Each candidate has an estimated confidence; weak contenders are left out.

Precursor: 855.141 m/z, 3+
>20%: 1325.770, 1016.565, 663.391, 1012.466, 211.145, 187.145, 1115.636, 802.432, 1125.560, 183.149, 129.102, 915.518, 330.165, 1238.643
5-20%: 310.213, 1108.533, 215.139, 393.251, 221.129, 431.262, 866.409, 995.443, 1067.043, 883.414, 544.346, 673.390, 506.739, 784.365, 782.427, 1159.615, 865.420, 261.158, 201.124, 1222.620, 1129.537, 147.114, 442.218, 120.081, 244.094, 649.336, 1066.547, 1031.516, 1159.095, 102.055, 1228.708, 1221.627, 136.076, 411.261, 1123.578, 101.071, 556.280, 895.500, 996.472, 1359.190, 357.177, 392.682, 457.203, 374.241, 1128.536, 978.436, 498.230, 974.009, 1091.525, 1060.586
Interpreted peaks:
Q immonium 101.07
a1 102.06
y1-H2O 129.10
y1 147.11
internal IP-CO 183.15
internal TI-CO 187.15
internal VT 201.12
internal IP 211.15
internal TI 215.14
b2 244.09
y2 261.16
internal PLV 310.21
b3 357.18
y3 374.24
internal PLVT 411.26
y4 431.26
internal NNVE 457.20
y5 544.35
b5 556.28
y12 2+ 663.39
y6 673.39
b7 784.37
y7 802.43
b8-H2O 865.42
b8-NH3 866.41
y8 915.52
b9-NH3 995.44
b9 1012.47
y9 1016.57
b10-NH3 1108.53
y10 1115.64
b10 1125.56
b11-NH3 1221.63
y11 1228.71
b11 1238.64
y12 1325.77
Proposed peptide: ENLAQNNVELIPLVTIEELGLNK
Match confidence: good, 95%
Competing matches: -
Modified residues: none | Elemental formula: C113H191N29O38 | Share of listed intensity explained: 73% | Observed mass: 2562.401 Da | Residues whose order the peaks leave open: E1-N2, A4-Q5, V8-E9

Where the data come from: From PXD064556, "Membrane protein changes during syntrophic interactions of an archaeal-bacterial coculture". Species in the dataset: Nitratidesulfovibrio vulgaris str. Hildenborough and Methanococcus maripaludis S2. Conditions of this sample: treatment: monoculture; material: whole cells; medium: CCMA medium, anaerobic, 37 °C; time: stationary phase. The digestion used trypsin. Run on Orbitrap Exploris 480, fragmented with HCD.